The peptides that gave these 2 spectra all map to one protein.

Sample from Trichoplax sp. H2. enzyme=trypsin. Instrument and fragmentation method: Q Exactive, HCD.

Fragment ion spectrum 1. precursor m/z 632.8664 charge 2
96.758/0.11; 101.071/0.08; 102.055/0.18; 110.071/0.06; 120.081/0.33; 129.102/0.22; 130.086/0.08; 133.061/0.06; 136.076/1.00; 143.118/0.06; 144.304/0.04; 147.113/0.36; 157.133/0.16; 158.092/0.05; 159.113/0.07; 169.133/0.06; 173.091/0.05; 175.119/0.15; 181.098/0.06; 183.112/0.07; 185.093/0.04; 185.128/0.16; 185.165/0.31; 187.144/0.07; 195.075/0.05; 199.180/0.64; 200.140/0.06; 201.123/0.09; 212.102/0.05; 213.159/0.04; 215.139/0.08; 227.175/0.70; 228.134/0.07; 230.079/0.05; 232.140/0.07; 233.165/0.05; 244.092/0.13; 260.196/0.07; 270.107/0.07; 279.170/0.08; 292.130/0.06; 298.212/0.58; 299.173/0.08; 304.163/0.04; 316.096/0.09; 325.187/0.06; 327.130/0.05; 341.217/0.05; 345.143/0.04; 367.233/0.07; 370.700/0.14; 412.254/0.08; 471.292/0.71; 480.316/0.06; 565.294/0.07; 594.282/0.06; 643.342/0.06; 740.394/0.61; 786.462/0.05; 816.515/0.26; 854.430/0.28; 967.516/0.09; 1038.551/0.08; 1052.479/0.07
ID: LLALNPGDPNLK, probability 0.99
Identified fragments: 147.11 y1 +K, 260.20 y2 +L, 471.29 y4 +PN, 643.34 y6 +GD, 740.39 y7 +P, 370.70 y7(2+), 854.43 y8 +N, 967.52 y9 +L, 1038.55 y10 +A, 227.18 b2 +LL, 298.21 b3 +A, 129.10 y1-18, 130.09 y1-17, 199.18 a2, 157.13 internal LA-28, 185.13 internal LA, 200.14 internal LN-28, 212.10 internal NP, 228.13 internal LN, 270.11 internal PGD, 299.17 internal ALN, 325.19 internal LNP, 327.13 internal DPN, 412.25 internal LALN

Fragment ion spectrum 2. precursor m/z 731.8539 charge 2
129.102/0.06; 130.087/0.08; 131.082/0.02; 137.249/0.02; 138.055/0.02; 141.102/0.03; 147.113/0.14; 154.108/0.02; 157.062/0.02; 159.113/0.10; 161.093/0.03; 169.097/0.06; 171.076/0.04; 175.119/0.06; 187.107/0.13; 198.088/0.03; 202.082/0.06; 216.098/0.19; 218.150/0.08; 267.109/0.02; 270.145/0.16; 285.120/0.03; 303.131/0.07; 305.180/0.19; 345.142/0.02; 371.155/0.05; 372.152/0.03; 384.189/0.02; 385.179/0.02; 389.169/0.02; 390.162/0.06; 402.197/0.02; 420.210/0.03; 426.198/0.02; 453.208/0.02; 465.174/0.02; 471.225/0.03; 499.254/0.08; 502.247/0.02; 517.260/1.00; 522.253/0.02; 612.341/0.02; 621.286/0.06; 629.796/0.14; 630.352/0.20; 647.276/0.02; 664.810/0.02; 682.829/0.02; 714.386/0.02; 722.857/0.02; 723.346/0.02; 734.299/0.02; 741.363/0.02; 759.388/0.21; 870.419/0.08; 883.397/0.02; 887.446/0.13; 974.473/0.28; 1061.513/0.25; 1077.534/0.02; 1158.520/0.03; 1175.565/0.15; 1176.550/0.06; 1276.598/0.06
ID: VSTNSSQELPDSAK, probability 0.99
Identified fragments: 147.11 y1 +K, 218.15 y2 +A, 305.18 y3 +S, 420.21 y4 +D, 517.26 y5 +P, 630.35 y6 +L, 759.39 y7 +E, 887.45 y8 +Q, 974.47 y9 +S, 1061.51 y10 +S, 1175.57 y11 +N, 1276.60 y12 +T, 187.11 b2 +VS, 402.20 b4 +TN, 1158.52 b11, 129.10 y1-18, 130.09 y1-17, 499.25 y5-18, 612.34 y6-18, 741.36 y7-18, 870.42 y8-17, 522.25 y10-18(2+), 629.80 y12-18(2+), 169.10 b2-18, 270.15 b3-18, 384.19 b4-18, 385.18 b4-17, 471.23 b5-18, 159.11 a2, 722.86 prec-18(2+), 723.35 prec-17(2+), 198.09 internal TN-18, 202.08 internal NS, 216.10 internal TN, 285.12 internal STN-18, 303.13 internal STN, 345.14 internal SQE, 371.16 internal PDSA, 390.16 internal STNS

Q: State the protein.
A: FERM domain-containing protein (TRIADDRAFT_19795, B3RHY4, Trichoplax adhaerens).